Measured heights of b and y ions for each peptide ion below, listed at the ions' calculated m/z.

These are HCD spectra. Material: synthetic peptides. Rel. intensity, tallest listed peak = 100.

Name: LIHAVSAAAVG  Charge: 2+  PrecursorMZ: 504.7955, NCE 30
175.108 34 y2+
246.145 2 y3+
346.708 2 b7++
364.234 6 b3+
382.227 15 b8++
417.745 5 b9++
435.271 11 b4+
534.340 14 b5+
621.372 7 b6+
692.409 15 b7+
763.446 74 b8+
834.483 100 b9+

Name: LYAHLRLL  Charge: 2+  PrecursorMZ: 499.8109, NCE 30
132.102 24 y1+
243.129 3 b4++
245.186 2 y2+
277.155 33 b2+
326.219 61 y5++
348.192 5 b3+
361.737 65 y6++
377.722 13 b6++
401.287 12 y3+
434.264 8 b7++
443.269 64 y7++
485.251 6 b4+
514.371 37 y4+
598.335 3 b5+
651.430 45 y5+
722.467 100 y6+
754.436 3 b6+
867.520 4 b7+
885.531 23 y7+

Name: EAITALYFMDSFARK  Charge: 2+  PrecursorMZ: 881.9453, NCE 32
147.113 4 y1+
201.087 53 b2+
303.214 5 y2+
314.171 23 b3+
374.251 5 y3+
415.219 15 b4+
486.256 39 b5+
501.247 1 y8++
521.319 5 y4+
582.779 6 y9++
599.340 14 b6+
608.352 48 y5+
639.321 5 y10++
674.840 6 y11++
723.378 24 y6+
725.363 14 y12++
762.403 4 b7+
781.905 6 y13++
854.419 42 y7+
909.472 1 b8+
1001.487 86 y8+
1164.551 100 y9+
1277.635 54 y10+
1348.672 31 y11+
1449.719 27 y12+
1562.804 1 y13+

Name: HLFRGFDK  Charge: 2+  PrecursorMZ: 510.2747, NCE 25
147.113 25 y1+
251.150 74 b2+
262.140 9 y2+
379.708 4 b6++
398.219 2 b3+
437.222 100 b7++
441.745 7 y7++
466.230 5 y4+
554.320 5 b4+
622.331 6 y5+
758.410 7 b6+
769.399 100 y6+
873.437 32 b7+
882.483 49 y7+

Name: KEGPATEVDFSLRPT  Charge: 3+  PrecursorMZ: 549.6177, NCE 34
120.066 10 y1+
217.118 32 y2+
258.145 4 b2+
292.656 2 b6++
315.166 4 b3+
360.706 5 y6++
373.219 18 y3+
412.219 2 b4+
464.225 2 b9++
483.256 16 b5+
486.303 43 y4+
537.759 3 b10++
573.336 100 y5+
584.304 17 b6+
713.346 57 b7+
715.867 7 b13++
720.404 60 y6+
812.415 9 b8+
835.431 60 y7+
927.442 26 b9+
934.499 12 y8+
1063.542 2 y9+
1074.510 1 b10+

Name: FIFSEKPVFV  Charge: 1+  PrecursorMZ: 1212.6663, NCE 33
261.160 100 b2+
265.155 17 y2+
408.228 28 b3+
461.276 21 y4+
495.260 18 b4+
589.371 22 y5+
624.303 9 b5+
718.413 2 y6+
752.398 7 b6+
805.445 3 y7+
849.451 18 b7+
948.519 8 b8+
952.514 2 y8+
1095.587 5 b9+

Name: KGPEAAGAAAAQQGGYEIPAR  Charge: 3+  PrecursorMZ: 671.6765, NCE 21
175.119 3 y1+
246.156 2 y2+
343.209 100 y3+
374.703 2 y6++
377.198 8 b9++
412.717 41 b10++
448.235 41 b11++
456.293 22 y4+
483.256 2 b5+
495.754 19 y9++
512.265 27 b12++
554.293 5 b6+
559.783 14 y10++
576.294 42 b13++
585.336 29 y5+
595.302 8 y11++
604.805 31 b14++
611.315 2 b7+
630.820 2 y12++
633.315 16 b15++
666.339 16 y13++
682.352 8 b8+
701.857 2 y14++
714.847 13 b16++
748.399 15 y6+
753.389 25 b9+
765.887 2 y16++
779.368 43 b17++
801.405 1 y17++
805.420 31 y7+
824.426 47 b10+
835.910 30 b18++
862.442 93 y8+
895.463 38 b11+
990.500 34 y9+
1023.522 19 b12+
1118.559 8 y10+
1151.580 3 b13+
1189.596 2 y11+
1265.623 2 b15+

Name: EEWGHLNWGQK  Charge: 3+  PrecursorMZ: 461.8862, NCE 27
147.113 9 y1+
259.092 3 b2+
259.640 1 y4++
275.171 2 y2+
332.193 16 y3+
441.733 30 y7++
470.243 100 y8++
518.272 12 y4+
563.283 57 y9++
627.804 3 y10++
632.315 15 y5+
745.399 21 y6+
882.458 2 y7+
939.480 4 y8+

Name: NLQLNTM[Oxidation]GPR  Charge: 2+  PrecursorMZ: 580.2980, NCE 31
175.119 4 y1+
228.134 48 b2+
272.172 9 y2+
289.142 2 y5++
329.193 28 y3+
346.163 2 y6++
356.193 61 b3+
402.705 2 y7++
466.735 4 y8++
469.277 5 b4+
476.229 15 y4+
523.277 1 y9++
577.276 25 y5+
691.319 77 y6+
804.403 100 y7+
932.462 78 y8+

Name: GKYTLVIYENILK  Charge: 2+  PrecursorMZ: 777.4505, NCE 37
147.113 27 y1+
186.124 100 b2+
260.197 38 y2+
349.187 50 b3+
373.281 13 y3+
450.235 17 b4+
487.324 33 y4+
534.292 6 b9++
563.319 14 b5+
616.366 21 y5+
662.387 11 b6+
704.398 4 b12++
775.471 9 b7+
779.430 37 y6+
892.514 35 y7+
938.535 2 b8+
991.582 27 y8+
1067.577 3 b9+
1104.666 12 y9+
1181.620 3 b10+
1205.714 11 y10+
1368.777 6 y11+

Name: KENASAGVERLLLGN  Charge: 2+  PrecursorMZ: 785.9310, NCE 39
133.061 33 y1+
190.082 26 y2+
258.145 33 b2+
303.166 13 y3+
372.188 18 b3+
443.225 21 b4+
521.767 28 b10++
530.257 8 b5+
564.822 8 y11++
578.309 18 b11++
601.294 10 b6+
634.852 23 b12++
657.362 3 y13++
658.315 8 b7+
685.436 31 y6+
691.394 8 b13++
719.904 3 b14++
757.384 10 b8+
814.478 23 y7+
886.427 8 b9+
913.547 13 y8+
970.568 74 y9+
1041.605 64 y10+
1128.637 100 y11+
1155.612 5 b11+
1199.674 51 y12+
1313.717 54 y13+
1442.760 18 y14+